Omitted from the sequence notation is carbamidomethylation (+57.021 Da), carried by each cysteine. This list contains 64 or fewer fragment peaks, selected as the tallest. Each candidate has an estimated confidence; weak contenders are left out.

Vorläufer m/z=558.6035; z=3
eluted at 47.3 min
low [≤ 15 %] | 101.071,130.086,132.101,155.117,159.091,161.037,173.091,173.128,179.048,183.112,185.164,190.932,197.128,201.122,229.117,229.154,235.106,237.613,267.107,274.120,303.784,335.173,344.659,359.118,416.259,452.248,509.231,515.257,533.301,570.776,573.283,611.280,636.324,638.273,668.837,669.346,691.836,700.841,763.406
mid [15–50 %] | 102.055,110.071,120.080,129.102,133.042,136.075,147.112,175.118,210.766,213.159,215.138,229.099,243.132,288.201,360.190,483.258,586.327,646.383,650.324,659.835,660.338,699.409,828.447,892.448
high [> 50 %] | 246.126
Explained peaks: y1 175.12 | y3 416.26 | y5 650.32 | y6 763.41 | y7 892.45 | y8++ 515.26 | y10++ 636.32 | y11++ 700.84 | b2 274.12 | y5-CH4SO 586.33 | y6-CH4SO 699.41 | y7-CH4SO 828.45 | y8-CH4SO++ 483.26 | y9-H2O++ 570.78 | y11-CH4SO++ 668.84 | y11-H2O++ 691.84 | a1 133.04 | a2 246.13 | ELEH internal 509.23 | Imm-Q 101.07 | Imm-E 102.06 | Imm-H 110.07
Rank 1: CIELEHELSM(ox)LQR
Certainty: 0.99
Other possibilities: nothing close
Mods: oxidation on M10; Calculated mass: 1672.7913 Da; Explained intensity: 43%; Backbone bonds with an ion: 8 of 12; Source protein: GRIP and coiled-coil domain-containing protein 2-like (LOC116301995, A0A6P8IJG5); Measured neutral mass: 1672.789 Da; Residues the ladder does not order: C1-I2, L4-E5, S9-M10, L11-Q12

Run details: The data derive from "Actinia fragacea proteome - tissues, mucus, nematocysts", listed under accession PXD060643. Sample organism: Actinia fragacea. Sample details: extract: SDT buffer protein extract, trypsin digest. The peptides result from digestion with trypsin. Acquired on Q Exactive HF with HCD.